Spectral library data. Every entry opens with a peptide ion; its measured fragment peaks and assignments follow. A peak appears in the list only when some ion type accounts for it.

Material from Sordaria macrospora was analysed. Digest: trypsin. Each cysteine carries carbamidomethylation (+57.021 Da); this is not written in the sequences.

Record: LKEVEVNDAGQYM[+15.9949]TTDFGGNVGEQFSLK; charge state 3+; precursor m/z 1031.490
229.119|5.0 <internal EV>
242.185|6.7 <b2+>
249.091|3.2 <internal M[+15.9949]T>
260.198|5.4 <y2+>
292.129|2.0 <internal QY>
311.105|5.7 <internal YM[+15.9949]>
347.229|16.5 <y3+>
363.167|2.9 <internal QFS>
371.230|7.7 <b3+>
465.165|3.2 <internal M[+15.9949]TTD>
470.297|8.0 <b4+>
486.257|2.5 <internal KEVE>
494.298|16.5 <y4+>
599.340|10.5 <b5+>
605.336|2.1 <y5-NH3+>
622.355|15.1 <y5+>
698.408|16.1 <b6+>
751.403|6.8 <y6+>
808.420|71.6 <y7+>
812.446|6.4 <b7+>
907.488|22.0 <y8+>
927.479|7.7 <b8+>
998.527|9.9 <b9+>
1021.534|11.2 <y9+>
1055.524|6.7 <b10+>
1078.551|37.1 <y10+>
1118.547|6.8 <y11-NH3+>
1135.575|100.0 <y11+>
1166.547|5.9 <b11-NH3+>
1183.600|17.0 <b11+>
1282.632|32.8 <y12+>
1346.652|9.4 <b12+>
1380.643|2.0 <y13-NH3+>
1397.663|39.5 <y13+>
1429.691|2.2 <b13-CH4SO+>
1481.678|3.5 <y14-NH3+>
1493.691|2.6 <b13+>
1498.710|14.5 <y14+>
1582.725|3.2 <y15-NH3+>
1599.769|12.1 <y15+>
1600.760|15.3 <y15+ isotope>
1746.809|2.9 <y16+>
How sure: high